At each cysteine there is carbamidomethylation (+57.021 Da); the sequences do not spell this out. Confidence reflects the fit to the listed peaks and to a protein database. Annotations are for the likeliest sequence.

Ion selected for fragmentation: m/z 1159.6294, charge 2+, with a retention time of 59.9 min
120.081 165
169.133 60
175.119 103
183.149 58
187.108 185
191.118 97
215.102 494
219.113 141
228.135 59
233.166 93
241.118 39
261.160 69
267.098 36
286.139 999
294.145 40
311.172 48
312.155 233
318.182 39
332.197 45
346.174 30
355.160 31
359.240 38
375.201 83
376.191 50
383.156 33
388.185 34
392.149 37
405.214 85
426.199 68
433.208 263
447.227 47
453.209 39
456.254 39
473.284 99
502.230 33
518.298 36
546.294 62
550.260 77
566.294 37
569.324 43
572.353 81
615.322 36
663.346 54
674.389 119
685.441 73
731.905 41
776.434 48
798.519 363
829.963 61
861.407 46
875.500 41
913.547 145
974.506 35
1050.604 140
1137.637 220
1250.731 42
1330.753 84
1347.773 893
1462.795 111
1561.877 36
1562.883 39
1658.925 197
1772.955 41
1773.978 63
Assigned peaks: 175.119 is y(1)+ | 359.240 is y(3)+ | 473.284 is y(4)+ | 572.353 is y(5)+ | 685.441 is y(6)+ | 798.519 is y(7)+ | 913.547 is y(8)+ | 1050.604 is y(9)+ | 1137.637 is y(10)+ | 569.324 is y(10)++ | 1250.731 is y(11)+ | 1347.773 is y(12)+ | 674.389 is y(12)++ | 1462.795 is y(13)+ | 731.905 is y(13)++ | 1561.877 is y(14)+ | 1658.925 is y(15)+ | 829.963 is y(15)++ | 1772.955 is y(16)+ | 215.102 is b(2)+ | 286.139 is b(3)+ | 433.208 is b(4)+ | 546.294 is b(5)+ | 456.254 is y(4)-NH3+ | 1330.753 is y(12)-NH3+ | 187.108 is a(2)+ | 405.214 is a(4)+ | 518.298 is a(5)+ | 191.118 is internal AF-CO | 219.113 is internal AF | 228.135 is internal LN | 233.166 is internal FL-CO | 261.160 is internal FL | 311.172 is internal NPV | 312.155 is internal PVD | 318.182 is internal VAF | 332.197 is internal AFL | 375.201 is internal FLN | 426.199 is internal NPVD | 453.209 is internal ISHD | 550.260 is internal PISHD | 663.346 is internal PISHDL | 120.081 is immonium F | 1562.883 is y(14)+ M+1
Best candidate: DVAFLNPVDPISHDLLVNLAR 0.99
Modifications: none; Error: +0.5 ppm; Intensity explained: 89%; Order not fixed by the main ion series: D1-V2, L19-A20

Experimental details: Conditions of this sample: run type: standard. The method of fragmentation was HCD. The sample consists of synthetic peptides.